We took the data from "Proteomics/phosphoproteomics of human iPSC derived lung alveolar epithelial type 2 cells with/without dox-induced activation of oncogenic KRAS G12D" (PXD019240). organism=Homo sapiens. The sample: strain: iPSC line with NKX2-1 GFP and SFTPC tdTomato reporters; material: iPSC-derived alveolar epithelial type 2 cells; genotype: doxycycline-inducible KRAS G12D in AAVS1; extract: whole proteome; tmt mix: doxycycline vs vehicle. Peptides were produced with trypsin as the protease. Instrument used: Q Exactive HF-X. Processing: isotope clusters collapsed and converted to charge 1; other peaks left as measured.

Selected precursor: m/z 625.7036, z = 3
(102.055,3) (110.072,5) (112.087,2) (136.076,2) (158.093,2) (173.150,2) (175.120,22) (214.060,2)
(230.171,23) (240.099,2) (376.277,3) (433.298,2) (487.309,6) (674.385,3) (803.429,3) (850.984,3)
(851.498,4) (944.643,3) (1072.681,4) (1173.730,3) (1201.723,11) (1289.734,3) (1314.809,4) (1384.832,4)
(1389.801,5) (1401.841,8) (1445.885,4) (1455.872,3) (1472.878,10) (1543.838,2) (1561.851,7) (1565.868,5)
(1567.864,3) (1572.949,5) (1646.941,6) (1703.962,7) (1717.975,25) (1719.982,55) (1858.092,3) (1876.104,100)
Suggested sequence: K[TMT6plex]EVK[TMT6plex]EELSAVER (prob. 60%) / [TMT6plex]-KEVK[TMT6plex]EELSAVER (prob. 35%)
Protein: Proliferation marker protein Ki-67 (MKI67, P46013)
Position in protein: 2610-2621
Protein's organism: Homo sapiens
Interpreted peaks, assuming the first: whole tag at 230.171, y1 at 175.120, b6 at 1201.723, b9 at 1472.878, b8 at 1401.841, b2 at 487.309, b7 at 1314.809, b5 at 1072.681, y6 at 674.385, a6 at 1173.730, immonium E at 102.055, y9 at 1289.734, y7 at 803.429, y1-NH3 at 158.093, immonium R-NH3 at 112.087